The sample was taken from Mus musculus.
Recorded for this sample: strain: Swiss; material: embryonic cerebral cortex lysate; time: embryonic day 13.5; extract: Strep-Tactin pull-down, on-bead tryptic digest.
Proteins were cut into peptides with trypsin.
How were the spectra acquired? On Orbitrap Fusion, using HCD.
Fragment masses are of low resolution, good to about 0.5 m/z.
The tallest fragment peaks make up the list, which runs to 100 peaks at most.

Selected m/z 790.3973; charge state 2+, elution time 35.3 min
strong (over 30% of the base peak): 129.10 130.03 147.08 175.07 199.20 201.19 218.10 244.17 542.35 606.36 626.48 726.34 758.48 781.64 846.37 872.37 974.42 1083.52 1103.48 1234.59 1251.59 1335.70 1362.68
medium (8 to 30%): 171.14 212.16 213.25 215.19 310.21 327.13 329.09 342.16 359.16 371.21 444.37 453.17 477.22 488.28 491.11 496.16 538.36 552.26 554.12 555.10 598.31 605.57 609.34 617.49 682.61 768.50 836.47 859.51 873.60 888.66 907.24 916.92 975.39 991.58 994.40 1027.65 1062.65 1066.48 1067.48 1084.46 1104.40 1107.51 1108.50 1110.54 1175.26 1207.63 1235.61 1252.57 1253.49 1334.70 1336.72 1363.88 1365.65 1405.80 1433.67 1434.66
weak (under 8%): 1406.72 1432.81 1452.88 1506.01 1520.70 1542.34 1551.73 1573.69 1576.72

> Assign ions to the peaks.
y1 (147.08), y2 (218.10), y4 (477.22), y5 (606.36), y11 (1365.65), b2 (215.19), b3 (371.21), b7 (859.51), b8 (974.42), b9 (1103.48), b9^2+ (552.26), b10 (1234.59), b11 (1362.68), b12 (1433.67), y1-H2O (129.10), y3-NH3 (329.09), precursor-H2O^2+ (781.64), b8 isotope (975.39), b9 isotope (1104.40), b10 isotope (1235.61), b11 isotope (1363.88), b12 isotope (1434.66)

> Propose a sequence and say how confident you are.
TLRNFINDEMQAK, probability 99%